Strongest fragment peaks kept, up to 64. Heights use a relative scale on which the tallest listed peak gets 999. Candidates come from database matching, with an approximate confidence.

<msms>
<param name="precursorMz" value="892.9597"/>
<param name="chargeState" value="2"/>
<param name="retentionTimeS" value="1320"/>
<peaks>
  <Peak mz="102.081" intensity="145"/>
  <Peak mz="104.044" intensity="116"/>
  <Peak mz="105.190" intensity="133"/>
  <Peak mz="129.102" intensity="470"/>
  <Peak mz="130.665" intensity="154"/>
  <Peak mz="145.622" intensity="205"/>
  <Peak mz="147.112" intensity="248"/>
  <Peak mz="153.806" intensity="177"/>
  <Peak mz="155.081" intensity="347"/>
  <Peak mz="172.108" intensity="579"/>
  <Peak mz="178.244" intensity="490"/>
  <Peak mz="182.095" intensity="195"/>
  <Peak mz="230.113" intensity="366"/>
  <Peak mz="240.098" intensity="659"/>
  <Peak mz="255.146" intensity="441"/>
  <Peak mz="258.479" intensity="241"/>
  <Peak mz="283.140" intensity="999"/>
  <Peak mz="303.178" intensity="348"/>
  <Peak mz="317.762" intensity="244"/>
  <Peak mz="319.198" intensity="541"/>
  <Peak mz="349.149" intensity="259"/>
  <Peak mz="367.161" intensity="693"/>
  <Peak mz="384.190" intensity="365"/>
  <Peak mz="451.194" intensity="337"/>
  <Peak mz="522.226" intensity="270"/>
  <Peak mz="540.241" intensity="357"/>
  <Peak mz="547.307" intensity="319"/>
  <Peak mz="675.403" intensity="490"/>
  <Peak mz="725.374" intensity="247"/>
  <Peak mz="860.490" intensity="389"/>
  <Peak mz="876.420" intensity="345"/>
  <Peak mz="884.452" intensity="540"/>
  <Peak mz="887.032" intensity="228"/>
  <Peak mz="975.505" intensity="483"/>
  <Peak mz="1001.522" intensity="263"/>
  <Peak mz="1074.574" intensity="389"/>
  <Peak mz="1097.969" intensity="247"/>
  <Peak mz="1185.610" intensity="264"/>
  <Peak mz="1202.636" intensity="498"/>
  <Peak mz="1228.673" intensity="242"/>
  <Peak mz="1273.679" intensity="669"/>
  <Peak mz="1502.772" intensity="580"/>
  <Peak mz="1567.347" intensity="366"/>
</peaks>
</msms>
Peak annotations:
- y1, 147.112
- y3, 319.198
- y5, 547.307
- y6, 675.403
- y8, 860.490
- y9, 975.505
- y10, 1074.574
- y11, 1202.636
- y12, 1273.679
- y14, 1502.772
- b1, 155.081
- b2, 283.140
- b3, 384.190
- y1-H2O, 129.102
- y11-NH3, 1185.610
- b3-NH3, 367.161
- a2, 255.146
- precursor-NH3++, 884.452
- internal QT, 230.113
Best candidate: (+26.02)-QQTQAQVDNAKVETAK [0.90]
Calculated monoisotopic mass: 1783.9064 Da
Precursor mass error: -0.9 ppm
Intensity explained: 57%
Bonds covered: 12 of 15
Observed mass: 1783.905 Da
Stretches of unproven order: N9-A10, V12-E13, T14-A15

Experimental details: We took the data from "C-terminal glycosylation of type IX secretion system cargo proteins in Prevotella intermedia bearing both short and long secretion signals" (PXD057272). Taxonomy: Prevotella intermedia ATCC 25611 = DSM 20706. Sample conditions: strain: ATCC 25611; medium: brain-heart infusion and tryptic soy broth with hemin, vitamin K and cysteine; time: 24 h growth. The protease used was trypsin. Run on Orbitrap Fusion Lumos.